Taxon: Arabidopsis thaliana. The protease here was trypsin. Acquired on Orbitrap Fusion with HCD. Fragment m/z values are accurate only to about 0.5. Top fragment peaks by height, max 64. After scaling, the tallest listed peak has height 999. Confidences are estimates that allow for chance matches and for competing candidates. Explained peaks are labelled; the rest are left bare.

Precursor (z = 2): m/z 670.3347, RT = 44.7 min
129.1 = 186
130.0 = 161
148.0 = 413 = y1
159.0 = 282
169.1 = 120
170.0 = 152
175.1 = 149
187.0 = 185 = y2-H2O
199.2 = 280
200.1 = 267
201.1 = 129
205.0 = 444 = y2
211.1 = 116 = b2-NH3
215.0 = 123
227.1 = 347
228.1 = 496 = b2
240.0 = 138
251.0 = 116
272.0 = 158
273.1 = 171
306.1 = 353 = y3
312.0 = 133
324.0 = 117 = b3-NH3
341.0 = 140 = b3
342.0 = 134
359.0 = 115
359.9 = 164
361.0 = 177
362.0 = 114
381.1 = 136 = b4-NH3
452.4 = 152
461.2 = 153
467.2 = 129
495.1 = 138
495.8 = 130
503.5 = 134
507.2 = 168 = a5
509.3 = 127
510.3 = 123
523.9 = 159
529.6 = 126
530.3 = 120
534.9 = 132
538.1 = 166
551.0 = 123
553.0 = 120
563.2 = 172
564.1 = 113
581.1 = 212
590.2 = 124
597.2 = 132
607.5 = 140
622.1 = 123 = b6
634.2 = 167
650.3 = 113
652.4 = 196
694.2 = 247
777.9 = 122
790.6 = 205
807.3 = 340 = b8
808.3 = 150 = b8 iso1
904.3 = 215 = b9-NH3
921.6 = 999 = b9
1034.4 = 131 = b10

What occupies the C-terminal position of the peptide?
Glutamate, written E.

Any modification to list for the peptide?
No reportable modification.

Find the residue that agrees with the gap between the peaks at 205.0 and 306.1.
The two peaks differ by 101.1; this matches threonine (T), residue mass 101.0.

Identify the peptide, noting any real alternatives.
1. LNIGHSNANITGE (firm)

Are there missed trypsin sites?
No.

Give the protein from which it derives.
Transcription factor SPATULA (SPT, Q9FUA4), residues 346 to 358 (not unique: other genes encoding it, 3).